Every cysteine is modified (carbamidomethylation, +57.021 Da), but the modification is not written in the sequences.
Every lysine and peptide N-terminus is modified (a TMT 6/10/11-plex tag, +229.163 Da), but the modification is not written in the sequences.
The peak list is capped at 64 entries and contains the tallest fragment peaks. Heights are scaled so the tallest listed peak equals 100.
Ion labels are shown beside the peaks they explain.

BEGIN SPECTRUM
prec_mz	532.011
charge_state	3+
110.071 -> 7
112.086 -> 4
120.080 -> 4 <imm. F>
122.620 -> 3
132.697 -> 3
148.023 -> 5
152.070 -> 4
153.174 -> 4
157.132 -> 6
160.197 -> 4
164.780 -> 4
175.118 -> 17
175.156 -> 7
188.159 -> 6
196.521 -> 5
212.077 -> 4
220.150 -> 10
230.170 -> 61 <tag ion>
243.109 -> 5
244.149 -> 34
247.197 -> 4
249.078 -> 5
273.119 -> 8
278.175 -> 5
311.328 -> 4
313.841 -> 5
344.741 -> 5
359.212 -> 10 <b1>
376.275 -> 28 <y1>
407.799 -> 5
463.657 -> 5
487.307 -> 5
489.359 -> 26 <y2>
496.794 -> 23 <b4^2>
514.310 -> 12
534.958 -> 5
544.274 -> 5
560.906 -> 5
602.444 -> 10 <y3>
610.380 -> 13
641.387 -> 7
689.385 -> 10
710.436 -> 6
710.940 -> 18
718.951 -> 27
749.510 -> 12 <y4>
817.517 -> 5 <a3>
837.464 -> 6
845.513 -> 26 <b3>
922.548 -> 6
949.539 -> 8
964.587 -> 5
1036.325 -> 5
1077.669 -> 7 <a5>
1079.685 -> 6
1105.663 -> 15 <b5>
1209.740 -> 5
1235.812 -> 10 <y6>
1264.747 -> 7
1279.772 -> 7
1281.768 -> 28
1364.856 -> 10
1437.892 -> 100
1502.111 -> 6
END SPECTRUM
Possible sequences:
1. EKEFLLK (95%)
Mods: only the fixed ones
Explained intensity: 33%
Bond coverage: 5 of 6
Protein match: Alpha-taxilin (Txlna, Q6PAM1)
Residues: 358-364
Order taken from the database: K2-E3

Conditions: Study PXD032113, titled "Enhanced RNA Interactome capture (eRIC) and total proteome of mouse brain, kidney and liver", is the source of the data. The material is from Mus musculus. The proteins underwent trypsin digestion. Mass spectrometer: Orbitrap Fusion Lumos.